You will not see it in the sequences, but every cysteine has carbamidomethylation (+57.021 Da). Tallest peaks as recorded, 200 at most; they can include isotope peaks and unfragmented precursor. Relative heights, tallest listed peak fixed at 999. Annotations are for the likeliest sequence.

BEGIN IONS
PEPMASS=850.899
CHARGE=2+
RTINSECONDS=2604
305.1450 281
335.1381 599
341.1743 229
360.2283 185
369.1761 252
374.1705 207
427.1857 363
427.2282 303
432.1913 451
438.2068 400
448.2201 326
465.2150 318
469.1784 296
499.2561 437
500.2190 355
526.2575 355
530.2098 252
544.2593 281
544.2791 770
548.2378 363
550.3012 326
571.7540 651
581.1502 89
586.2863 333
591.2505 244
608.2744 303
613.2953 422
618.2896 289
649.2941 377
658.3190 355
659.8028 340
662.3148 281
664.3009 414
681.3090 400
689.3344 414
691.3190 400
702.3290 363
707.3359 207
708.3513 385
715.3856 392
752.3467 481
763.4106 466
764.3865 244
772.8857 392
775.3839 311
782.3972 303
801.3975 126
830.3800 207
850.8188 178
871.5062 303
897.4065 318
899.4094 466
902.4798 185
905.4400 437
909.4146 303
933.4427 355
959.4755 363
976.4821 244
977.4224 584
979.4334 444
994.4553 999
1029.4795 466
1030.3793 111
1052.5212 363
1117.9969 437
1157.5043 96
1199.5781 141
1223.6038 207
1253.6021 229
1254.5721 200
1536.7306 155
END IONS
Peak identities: 374.1705 (int. TGTN); 448.2201 (y4); 526.2575 (b6-H2O); 544.2791 (b6); 649.2941 (y6); 689.3344 (b7-H2O); 707.3359 (b7); 897.4065 (y8); 905.4400 (b9); 977.4224 (y9-NH3); 994.4553 (y9); 1052.5212 (b10); 1157.5043 (y10); 1253.6021 (b12)
Best hit: VTGTNAYPTFSNPANF
Estimated confidence: 85%
Mods: none
Formula: C77H109N19O25
Calculated monoisotopic mass: 1699.7842 Da
Matched intensity: 24%
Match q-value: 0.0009
Organism: Caulobacter vibrioides
Precursor neutral mass: 1699.783 Da
Specificity: one end was not made by the enzyme

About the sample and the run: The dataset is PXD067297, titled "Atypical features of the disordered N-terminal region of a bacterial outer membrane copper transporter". organism=Caulobacter vibrioides NA1000. Sample details: strain: NA1000; medium: PYE. Protease for the digest: trypsin. The spectra were recorded on timsTOF Pro.